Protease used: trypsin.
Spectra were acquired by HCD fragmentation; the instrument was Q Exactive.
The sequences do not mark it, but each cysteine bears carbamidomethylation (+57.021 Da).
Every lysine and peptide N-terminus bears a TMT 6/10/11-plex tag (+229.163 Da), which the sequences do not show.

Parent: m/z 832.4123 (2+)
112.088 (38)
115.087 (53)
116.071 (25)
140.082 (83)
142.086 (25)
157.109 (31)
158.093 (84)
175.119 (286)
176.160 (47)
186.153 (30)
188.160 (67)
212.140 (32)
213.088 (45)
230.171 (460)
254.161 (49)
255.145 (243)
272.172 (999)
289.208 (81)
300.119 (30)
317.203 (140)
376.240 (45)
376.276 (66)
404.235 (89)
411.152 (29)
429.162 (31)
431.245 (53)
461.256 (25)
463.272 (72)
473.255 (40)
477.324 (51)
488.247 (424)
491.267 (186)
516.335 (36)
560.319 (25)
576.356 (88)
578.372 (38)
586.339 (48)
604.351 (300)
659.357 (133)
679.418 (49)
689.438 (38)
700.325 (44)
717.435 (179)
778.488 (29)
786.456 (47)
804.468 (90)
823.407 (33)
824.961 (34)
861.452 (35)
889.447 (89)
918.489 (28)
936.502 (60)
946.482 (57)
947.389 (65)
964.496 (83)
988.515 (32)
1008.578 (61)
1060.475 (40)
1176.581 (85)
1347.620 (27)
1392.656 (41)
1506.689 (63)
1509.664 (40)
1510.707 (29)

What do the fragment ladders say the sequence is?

Precursor at m/z 832.4123 and 2+, hence neutral mass 1662.810 Da.

Reading the y ions from the C-terminus, with water plus a proton (19.018) as the start:
y1 175.119: +156.101 = R
y2 272.172: +97.053 = P
y4 488.247: +216.075 = a gap, perhaps D + T, or E + S
y6 700.325: +212.078 = a gap, perhaps D + P
y8 947.389: +247.064 = a gap, perhaps C(+57.02) + S
y9 1060.475: +113.086 = L/I
y(n) 1347.620: +287.145 = a gap, perhaps M + R, or T + W
MH+ - last y ion: 316.20 = S with the terminal +229.16

b series, read from the N-terminus, beginning at a proton (1.007):
b1 317.203: +316.196 = S with the terminal +229.16
b2 404.235: +87.032 = S
b3 491.267: +87.032 = S
b4 604.351: +113.084 = L/I
b5 717.435: +113.084 = L/I
b6 804.468: +87.033 = S
b7 964.496: +160.028 = C(+57.02)
b9 1176.581: +212.085 = a gap, perhaps D + P
b11 1392.656: +216.075 = a gap, perhaps D + T, or E + S
Whole peptide (MH+, less water) minus the last b ion: 253.15 = a gap, perhaps P + R

What the steps support is SSSLLSC[212.085 Da][216.075 Da]PR; they leave the rest open. Mass does not tell L from I, so L stands for either.

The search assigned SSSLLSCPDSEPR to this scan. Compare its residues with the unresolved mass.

212.085 Da is PD, whose residues add up to 212.080.
216.075 Da is SE, whose residues add up to 216.075.
Its calculated mass is 1662.809 Da, and the precursor gives 1662.810.

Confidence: 99%
Matched peaks: 112.088 (imm R-NH3); 157.109 (y1-H2O); 158.093 (y1-NH3); 175.119 (y1); 213.088 (internal PD); 230.171 (intact tag); 254.161 (y2-H2O); 255.145 (y2-NH3); 272.172 (y2); 289.208 (a1); 300.119 (internal PDS); 317.203 (b1); 376.240 (a2); 404.235 (b2); 429.162 (internal PDSE); 463.272 (a3); 473.255 (b3-H2O); 488.247 (y4); 491.267 (b3); 576.356 (a4); 586.339 (b4-H2O); 604.351 (b4); 689.438 (a5); 700.325 (y6); 717.435 (b5); 786.456 (b6-H2O); 804.468 (b6); 823.407 (precursor-H2O^2); 936.502 (a7); 946.482 (b7-H2O); 947.389 (y8); 964.496 (b7); 1060.475 (y9); 1176.581 (b9); 1347.620 (y12); 1392.656 (b11)